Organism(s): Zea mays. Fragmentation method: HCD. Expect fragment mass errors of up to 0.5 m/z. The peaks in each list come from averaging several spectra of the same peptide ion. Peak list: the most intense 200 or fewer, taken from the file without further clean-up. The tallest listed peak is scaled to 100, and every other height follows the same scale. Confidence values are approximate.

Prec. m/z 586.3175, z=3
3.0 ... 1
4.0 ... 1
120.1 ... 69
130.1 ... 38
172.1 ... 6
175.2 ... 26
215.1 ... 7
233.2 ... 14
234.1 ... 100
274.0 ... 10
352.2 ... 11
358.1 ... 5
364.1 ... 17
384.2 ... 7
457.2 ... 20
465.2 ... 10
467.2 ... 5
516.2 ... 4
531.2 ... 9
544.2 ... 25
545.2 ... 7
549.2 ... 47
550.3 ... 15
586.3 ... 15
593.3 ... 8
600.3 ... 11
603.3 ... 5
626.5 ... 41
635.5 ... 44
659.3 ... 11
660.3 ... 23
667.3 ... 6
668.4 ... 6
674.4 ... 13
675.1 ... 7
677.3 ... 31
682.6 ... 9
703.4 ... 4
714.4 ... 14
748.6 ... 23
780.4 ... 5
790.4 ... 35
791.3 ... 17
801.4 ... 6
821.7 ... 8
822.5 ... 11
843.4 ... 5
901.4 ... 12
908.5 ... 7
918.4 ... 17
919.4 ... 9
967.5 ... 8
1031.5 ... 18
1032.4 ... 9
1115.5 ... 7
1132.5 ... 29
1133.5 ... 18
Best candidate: NFLLHTLQLQSWEK (0.99)
Elemental formula: C82H125N21O22; Theoretical neutral mass: 1755.9308 Da; Stretches of unproven order: N1-F2, S11-K14
Matched peaks:
234.1 → a2
120.1 → imm. F
549.2 → y4
635.5 → y10++
626.5 → y10-H2O++
130.1 → y1-NH3
790.4 → y6
677.3 → y5
1132.5 → y9
748.6 → y12++
660.3 → y5-NH3
1133.5 → y9 isotope
1031.5 → y8
918.4 → y7
364.1 → b6++
791.3 → y6 isotope
550.3 → y4 isotope
901.4 → y7-NH3
659.3 → y5-H2O
1032.4 → y8 isotope
919.4 → y7 isotope
531.2 → y4-H2O
967.5 → b8
1115.5 → y9-NH3
358.1 → b3-NH3
516.2 → y8++